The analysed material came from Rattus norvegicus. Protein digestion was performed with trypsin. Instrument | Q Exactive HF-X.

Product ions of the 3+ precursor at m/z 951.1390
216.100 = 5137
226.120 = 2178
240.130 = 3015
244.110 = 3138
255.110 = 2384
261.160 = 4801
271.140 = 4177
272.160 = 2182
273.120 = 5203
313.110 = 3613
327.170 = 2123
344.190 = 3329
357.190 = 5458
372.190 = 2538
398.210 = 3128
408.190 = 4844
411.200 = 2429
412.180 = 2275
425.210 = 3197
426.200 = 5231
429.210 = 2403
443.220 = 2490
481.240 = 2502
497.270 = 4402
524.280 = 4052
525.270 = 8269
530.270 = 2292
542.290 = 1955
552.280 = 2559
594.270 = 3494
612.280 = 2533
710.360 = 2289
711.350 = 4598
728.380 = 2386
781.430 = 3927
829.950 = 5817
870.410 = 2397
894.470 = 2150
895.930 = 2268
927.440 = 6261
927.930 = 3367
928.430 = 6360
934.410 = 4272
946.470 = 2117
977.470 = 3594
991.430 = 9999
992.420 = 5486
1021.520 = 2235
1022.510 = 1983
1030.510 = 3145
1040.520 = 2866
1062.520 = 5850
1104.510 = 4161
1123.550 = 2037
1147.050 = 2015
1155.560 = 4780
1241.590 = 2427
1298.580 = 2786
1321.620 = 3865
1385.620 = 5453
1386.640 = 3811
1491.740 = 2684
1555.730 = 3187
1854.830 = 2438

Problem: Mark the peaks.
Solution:
* 261.160 = y2 +NK
* 408.190 = y3 +M(ox)
* 594.270 = y4 +W
* 934.410 = y7 +PNE
* 991.430 = y8 +G
* 1104.510 = y9 +L
* 1241.590 = y10 +H
* 1298.580 = y11 +G
* 1385.620 = y12 +S
* 1555.730 = y14 +GI
* 1854.830 = y17 +NNA
* 927.930 = y17++
* 977.470 = y18++ +V
* 1062.520 = y20++ +GL
* 1155.560 = y21++ +W
* 271.140 = b3 +VGN
* 372.190 = b4 +T
* 429.210 = b5 +G
* 542.290 = b6 +L
* 728.380 = b7 +W
* 530.270 = y4-CH4SO
* 870.410 = y7-CH4SO
* 1040.520 = y9-CH4SO
* 612.280 = y10-H2O++
* 1321.620 = y12-CH4SO
* 1491.740 = y14-CH4SO
* 895.930 = y17-CH4SO++
* 1147.050 = y21-NH3++
* 411.200 = b5-H2O
* 412.180 = b5-NH3
* 524.280 = b6-H2O
* 525.270 = b6-NH3
* 710.360 = b7-H2O
* 711.350 = b7-NH3
* 344.190 = a4
* 216.100 = int(NT)
* 244.110 = int(WG)
* 255.110 = int(GNT-H2O)
* 272.160 = int(TGL)
* 273.120 = int(GNT)
* 357.190 = int(GLW)
* 928.430 = y17++ iso1

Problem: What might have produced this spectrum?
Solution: VGNTGLWGLVNNAGISGHLGPNEWM(ox)NK
Probability correct: 0.99